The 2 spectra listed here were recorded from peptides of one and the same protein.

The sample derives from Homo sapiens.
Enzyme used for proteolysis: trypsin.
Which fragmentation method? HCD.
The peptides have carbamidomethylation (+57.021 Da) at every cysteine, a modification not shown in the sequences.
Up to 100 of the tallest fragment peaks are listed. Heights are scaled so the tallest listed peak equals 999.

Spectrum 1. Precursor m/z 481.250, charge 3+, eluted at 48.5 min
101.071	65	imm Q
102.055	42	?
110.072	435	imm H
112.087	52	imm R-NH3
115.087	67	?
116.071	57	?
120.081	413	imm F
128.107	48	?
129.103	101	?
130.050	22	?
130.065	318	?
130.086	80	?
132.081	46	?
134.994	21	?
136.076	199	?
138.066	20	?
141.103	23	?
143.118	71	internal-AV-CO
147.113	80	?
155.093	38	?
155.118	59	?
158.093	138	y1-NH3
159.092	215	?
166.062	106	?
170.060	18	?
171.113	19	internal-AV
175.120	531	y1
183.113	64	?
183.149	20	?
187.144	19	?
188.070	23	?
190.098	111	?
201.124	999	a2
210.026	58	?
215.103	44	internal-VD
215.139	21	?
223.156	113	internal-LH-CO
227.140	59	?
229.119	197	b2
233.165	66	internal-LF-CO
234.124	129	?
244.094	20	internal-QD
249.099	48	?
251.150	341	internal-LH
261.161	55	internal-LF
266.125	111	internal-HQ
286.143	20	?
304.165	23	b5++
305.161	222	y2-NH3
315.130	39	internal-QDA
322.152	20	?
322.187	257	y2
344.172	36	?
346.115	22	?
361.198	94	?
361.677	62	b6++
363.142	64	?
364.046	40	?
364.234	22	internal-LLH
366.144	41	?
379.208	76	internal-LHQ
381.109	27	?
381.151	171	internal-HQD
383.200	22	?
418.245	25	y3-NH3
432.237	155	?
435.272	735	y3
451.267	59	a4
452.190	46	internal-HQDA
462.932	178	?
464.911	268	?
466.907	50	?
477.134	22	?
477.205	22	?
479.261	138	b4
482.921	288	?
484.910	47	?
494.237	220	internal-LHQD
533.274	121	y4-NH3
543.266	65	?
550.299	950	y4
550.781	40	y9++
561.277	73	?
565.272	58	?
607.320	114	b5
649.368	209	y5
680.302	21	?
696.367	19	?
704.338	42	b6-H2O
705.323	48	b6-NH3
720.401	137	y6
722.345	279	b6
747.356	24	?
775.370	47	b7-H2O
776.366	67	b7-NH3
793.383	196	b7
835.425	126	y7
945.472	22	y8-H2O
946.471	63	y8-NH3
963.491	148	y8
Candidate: N(deam)LLHQDAVDLFR
Match confidence: strong, 90%

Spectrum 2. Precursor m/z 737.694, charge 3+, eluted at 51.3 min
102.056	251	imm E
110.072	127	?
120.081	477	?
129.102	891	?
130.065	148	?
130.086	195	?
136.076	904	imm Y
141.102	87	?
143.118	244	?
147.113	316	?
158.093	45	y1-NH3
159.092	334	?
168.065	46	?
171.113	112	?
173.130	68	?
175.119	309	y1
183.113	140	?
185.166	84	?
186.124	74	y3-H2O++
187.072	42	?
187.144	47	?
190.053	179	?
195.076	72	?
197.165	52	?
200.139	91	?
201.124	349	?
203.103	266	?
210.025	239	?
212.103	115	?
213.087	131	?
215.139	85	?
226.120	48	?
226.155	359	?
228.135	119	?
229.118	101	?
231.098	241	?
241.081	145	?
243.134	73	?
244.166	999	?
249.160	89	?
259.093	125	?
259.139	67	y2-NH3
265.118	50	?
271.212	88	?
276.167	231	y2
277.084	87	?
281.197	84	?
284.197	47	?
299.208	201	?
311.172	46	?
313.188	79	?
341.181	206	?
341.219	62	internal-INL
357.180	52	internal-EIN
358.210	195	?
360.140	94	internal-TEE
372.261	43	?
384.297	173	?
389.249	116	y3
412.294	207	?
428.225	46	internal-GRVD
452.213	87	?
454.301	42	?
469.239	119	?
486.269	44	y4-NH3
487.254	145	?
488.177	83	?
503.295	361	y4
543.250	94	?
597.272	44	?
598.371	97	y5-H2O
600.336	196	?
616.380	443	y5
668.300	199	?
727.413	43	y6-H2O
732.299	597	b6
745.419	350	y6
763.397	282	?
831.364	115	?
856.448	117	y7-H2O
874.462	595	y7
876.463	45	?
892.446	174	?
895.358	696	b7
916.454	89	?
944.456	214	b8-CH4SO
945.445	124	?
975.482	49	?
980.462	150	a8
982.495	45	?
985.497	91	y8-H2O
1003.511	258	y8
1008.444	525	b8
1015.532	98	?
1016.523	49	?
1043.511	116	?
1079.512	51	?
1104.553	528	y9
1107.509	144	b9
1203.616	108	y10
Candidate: (carb)-M(ox)NGRVDYLVTEEEINLTR
Match confidence: very strong, 99%

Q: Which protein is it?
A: Synaptojanin-2-binding protein (SYNJ2BP, P57105).

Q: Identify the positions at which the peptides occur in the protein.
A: MNGRVDYLVTEEEINLTR (1-18), NLLHQDAVDLFR (75-86).

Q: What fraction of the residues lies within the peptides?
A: 21% (30 of 145 residues).